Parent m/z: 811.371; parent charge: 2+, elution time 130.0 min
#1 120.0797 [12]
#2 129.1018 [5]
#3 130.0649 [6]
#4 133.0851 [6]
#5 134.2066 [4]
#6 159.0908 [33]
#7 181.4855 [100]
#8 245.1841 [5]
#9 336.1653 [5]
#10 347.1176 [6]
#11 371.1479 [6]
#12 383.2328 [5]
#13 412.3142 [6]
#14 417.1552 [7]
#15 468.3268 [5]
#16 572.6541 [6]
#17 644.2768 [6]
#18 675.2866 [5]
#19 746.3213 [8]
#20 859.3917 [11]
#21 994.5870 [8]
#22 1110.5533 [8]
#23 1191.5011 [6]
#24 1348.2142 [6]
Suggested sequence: TDIC[+57.0215]QGALGDC[+57.0215]WLL (85%)
Molecular formula: C69H108N18O23S2
Theoretical neutral mass: 1620.7276 Da
Share of listed intensity explained: 25%
Backbone bonds with an ion: 4 of 13
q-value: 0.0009
Specificity: one end was not made by the enzyme
Order not shown by the fragments: T1-G6, G9-W12
Annotated peaks: W immonium = 159.0908, y_2 = 245.1841, int(C[+57.0215]QGA) = 417.1552, b_6 = 675.2866, b_7 = 746.3213, b_8 = 859.3917

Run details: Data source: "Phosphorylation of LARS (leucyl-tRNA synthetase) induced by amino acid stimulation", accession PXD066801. Derived from Homo sapiens. HEK293T cells transfected with FLAG-LARS; RIPA lysis, anti-FLAG resin pull-down, SDS-PAGE, in-gel trypsin digestion of LARS band, graphite desalting; label-free LC-MS/MS on Orbitrap Eclipse. Experimental condition: strain: HEK293T; material: cells; genotype: overexpression of FLAG-tagged LARS; extract: anti-FLAG affinity purification, in-gel digest of LARS band. Protein cleavage by trypsin. Mass spectrometer used: Orbitrap Eclipse.